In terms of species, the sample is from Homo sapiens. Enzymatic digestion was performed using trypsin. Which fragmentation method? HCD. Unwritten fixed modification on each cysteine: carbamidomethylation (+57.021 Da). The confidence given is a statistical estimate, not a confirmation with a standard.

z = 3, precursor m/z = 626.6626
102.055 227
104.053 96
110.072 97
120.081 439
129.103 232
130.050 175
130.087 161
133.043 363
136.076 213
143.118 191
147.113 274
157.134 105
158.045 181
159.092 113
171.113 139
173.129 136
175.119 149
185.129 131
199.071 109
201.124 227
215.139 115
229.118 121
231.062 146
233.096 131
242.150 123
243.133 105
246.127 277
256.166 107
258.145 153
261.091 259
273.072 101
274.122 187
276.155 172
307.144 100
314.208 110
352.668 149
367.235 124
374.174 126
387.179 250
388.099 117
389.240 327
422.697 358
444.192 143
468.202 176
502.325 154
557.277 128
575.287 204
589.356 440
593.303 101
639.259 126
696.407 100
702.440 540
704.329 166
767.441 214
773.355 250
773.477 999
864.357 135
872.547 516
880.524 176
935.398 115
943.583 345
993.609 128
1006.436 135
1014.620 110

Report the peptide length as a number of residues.
17 residues long.

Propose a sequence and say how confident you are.
CLSTLECAAVALSILEK
Confidence in the match: high, 99%

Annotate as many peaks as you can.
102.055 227 imm. E
104.053 96 none
110.072 97 none
120.081 439 none
129.103 232 y(1)-H2O
130.050 175 none
130.087 161 y(1)-NH3
133.043 363 a(1)
136.076 213 none
143.118 191 int(AV-CO)
147.113 274 y(1)
157.134 105 int(AL-CO)
158.045 181 none
159.092 113 none
171.113 139 int(AV)
173.129 136 int(LS-CO)
175.119 149 none
185.129 131 int(AL)
199.071 109 none
201.124 227 int(LS)
215.139 115 int(TL)
229.118 121 none
231.062 146 none
233.096 131 none
242.150 123 int(AAV)
243.133 105 int(LE)
246.127 277 a(2)
256.166 107 none
258.145 153 y(2)-H2O
261.091 259 none
273.072 101 none
274.122 187 b(2)
276.155 172 y(2)
307.144 100 none
314.208 110 int(LSI)
352.668 149 none
367.235 124 none
374.174 126 none
387.179 250 none
388.099 117 none
389.240 327 y(3)
422.697 358 none
444.192 143 b(4)-H2O
468.202 176 none
502.325 154 y(4)
557.277 128 b(5)-H2O
575.287 204 b(5)
589.356 440 y(5)
593.303 101 none
639.259 126 none
696.407 100 none
702.440 540 y(6)
704.329 166 b(6)
767.441 214 none
773.355 250 none
773.477 999 y(7)
864.357 135 b(7)
872.547 516 y(8)
880.524 176 none
935.398 115 b(8)
943.583 345 y(9)
993.609 128 none
1006.436 135 b(9)
1014.620 110 y(10)

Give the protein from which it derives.
tRNA-uridine aminocarboxypropyltransferase 2 (DTWD2, Q8NBA8), residues 220 to 236.